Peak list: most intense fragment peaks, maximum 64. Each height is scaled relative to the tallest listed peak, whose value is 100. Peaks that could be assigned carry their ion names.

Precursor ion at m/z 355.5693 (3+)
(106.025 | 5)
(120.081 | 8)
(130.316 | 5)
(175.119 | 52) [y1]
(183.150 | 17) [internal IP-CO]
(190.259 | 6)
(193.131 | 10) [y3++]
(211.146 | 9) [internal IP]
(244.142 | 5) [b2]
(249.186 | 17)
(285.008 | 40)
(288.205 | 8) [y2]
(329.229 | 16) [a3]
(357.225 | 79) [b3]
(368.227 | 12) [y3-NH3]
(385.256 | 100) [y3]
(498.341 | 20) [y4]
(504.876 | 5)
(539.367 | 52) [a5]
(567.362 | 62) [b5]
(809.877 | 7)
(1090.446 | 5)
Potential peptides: {"RSIPLLPLR": 0.99}
Chemical formula: C49H89N15O11
Precursor error: -0.5 ppm
Bond coverage: 6 of 8
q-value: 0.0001
Protein match: Lon protease 1 (lon1, P37945)
Organism: Bacillus subtilis
Precursor neutral mass: 1063.686 Da

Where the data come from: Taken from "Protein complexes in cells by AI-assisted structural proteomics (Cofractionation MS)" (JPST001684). The sample was obtained from Bacillus subtilis subsp. subtilis str. 168. Sample details: strain: 168. Enzyme used for proteolysis: trypsin. What were the spectra measured on? Q Exactive.